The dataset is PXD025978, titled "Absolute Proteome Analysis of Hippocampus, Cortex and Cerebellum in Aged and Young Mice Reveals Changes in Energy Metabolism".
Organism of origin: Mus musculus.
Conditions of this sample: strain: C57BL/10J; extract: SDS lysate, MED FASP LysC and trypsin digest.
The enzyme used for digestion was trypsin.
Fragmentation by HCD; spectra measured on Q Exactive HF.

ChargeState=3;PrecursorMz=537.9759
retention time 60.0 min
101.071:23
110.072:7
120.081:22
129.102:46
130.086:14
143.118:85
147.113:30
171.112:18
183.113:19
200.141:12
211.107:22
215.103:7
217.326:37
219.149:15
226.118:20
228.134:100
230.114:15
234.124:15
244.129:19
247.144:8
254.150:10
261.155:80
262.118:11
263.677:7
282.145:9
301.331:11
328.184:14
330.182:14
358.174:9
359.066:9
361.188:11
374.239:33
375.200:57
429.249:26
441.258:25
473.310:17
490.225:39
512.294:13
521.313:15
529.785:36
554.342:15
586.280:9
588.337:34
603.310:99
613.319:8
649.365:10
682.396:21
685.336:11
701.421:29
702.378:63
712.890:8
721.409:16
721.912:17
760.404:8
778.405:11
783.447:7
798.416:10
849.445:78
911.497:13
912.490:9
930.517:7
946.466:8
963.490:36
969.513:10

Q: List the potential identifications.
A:
  GLNRIQTQIDVINK [secure, 99%]

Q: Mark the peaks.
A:
m/z 147.113: y_1
m/z 261.155: y_2
m/z 374.239: y_3
m/z 473.310: y_4
m/z 588.337: y_5
m/z 701.421: y_6
m/z 930.517: y_8
m/z 721.409: y_12^2+
m/z 171.112: b_2
m/z 441.258: b_4
m/z 554.342: b_5
m/z 682.396: b_6
m/z 783.447: b_7
m/z 911.497: b_8
m/z 129.102: y_1-H2O
m/z 130.086: y_1-NH3
m/z 244.129: y_2-NH3
m/z 712.890: y_12-NH3^2+
m/z 143.118: a_2
m/z 328.184: int IDV
m/z 358.174: int QTQ
m/z 512.294: int NRIQ
m/z 101.071: immonium Q
m/z 721.912: y_12^2+ isotope
Another precursor seems to contribute: INFVIDNNK [z=2] - b_2 228.134, b_3 375.200, y_4 490.225, y_5 603.310, b_6 702.378, y_7 849.445, y_8 963.490